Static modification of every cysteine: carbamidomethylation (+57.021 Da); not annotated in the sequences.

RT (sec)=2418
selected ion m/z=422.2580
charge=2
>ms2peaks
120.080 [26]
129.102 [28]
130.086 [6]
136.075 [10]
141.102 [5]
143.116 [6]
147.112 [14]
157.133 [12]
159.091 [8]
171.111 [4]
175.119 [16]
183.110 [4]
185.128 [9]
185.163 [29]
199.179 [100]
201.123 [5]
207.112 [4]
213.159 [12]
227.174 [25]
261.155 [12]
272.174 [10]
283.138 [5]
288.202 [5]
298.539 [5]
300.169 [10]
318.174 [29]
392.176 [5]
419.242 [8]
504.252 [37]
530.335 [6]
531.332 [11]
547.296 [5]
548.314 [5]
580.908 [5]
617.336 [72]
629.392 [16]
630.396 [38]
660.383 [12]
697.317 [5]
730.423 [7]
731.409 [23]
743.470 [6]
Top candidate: LILWGNK
Certainty: firm
Also possible: nothing close
Share of listed intensity explained: 54% | Cleavages seen: 6 of 6 | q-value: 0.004 | Source protein: ATPase morc-1 (morc-1, Q23243) | Residues: 385-391 | Protein's organism: Caenorhabditis elegans | Precursor neutral mass: 842.501 Da
Marked peaks:
* 147.11 = y1
* 261.16 = y2
* 318.17 = y3
* 504.25 = y4
* 617.34 = y5
* 730.42 = y6
* 227.17 = b2
* 129.10 = y1-H2O
* 130.09 = y1-NH3
* 199.18 = a2
* 272.17 = int LW-CO
* 300.17 = int LW
* 159.09 = imm(W)

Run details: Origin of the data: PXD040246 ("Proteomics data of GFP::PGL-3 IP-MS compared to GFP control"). The sample was prepared from Caenorhabditis elegans. Experimental condition: material: embryos; treatment: heat stress (26 °C); extract: GFP-Trap immunoprecipitation. Proteins were cut into peptides with trypsin. Fragmentation was carried out by HCD, with Orbitrap Exploris 480 as the instrument.